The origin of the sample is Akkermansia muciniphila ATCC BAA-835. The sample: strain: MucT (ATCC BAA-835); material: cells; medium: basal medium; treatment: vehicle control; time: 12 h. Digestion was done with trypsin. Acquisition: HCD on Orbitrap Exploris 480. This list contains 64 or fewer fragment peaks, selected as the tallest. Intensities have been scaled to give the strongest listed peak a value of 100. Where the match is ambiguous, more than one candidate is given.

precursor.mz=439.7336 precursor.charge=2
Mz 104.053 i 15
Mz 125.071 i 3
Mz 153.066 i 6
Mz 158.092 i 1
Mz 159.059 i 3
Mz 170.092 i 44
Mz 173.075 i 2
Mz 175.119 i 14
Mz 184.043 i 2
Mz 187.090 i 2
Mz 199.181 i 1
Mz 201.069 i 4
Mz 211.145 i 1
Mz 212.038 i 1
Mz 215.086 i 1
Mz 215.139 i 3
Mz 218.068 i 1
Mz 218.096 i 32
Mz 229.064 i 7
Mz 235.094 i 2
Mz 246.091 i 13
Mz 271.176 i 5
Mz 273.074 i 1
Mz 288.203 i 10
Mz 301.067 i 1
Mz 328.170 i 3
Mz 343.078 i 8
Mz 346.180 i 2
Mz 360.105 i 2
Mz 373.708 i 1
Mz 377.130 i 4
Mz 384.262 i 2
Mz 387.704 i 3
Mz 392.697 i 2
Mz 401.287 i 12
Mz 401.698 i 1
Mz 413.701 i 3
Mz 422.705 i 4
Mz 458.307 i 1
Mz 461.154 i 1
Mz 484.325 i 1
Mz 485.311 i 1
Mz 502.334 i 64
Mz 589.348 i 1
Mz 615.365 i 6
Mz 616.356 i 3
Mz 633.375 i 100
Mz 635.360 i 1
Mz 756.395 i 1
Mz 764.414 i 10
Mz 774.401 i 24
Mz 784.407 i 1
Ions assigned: 175.119 = y1 +R, 288.203 = y2 +I, 401.287 = y3 +L, 502.334 = y4 +T, 633.375 = y5 +M, 764.414 = y6 +M, 246.091 = b2 +NM, 377.130 = b3 +M, 158.092 = y1-NH3, 271.176 = y2-NH3, 384.262 = y3-NH3, 484.325 = y4-H2O, 485.311 = y4-NH3, 615.365 = y5-H2O, 373.708 = y6-H2O++, 229.064 = b2-NH3, 360.105 = b3-NH3, 461.154 = b4-NH3, 218.096 = a2, 215.139 = int. TL, 328.170 = int. MTL-H2O, 346.180 = int. MTL, 104.053 = immonium M
Interpretation: NMMTLIR
P(correct): 99%
Alternative assignments: nothing close
PTMs: none
Molecular formula: C36H67N11O10S2
Calculated monoisotopic mass: 877.4514 Da
Precursor mass error: +1.4 ppm
Order not shown by the fragments: none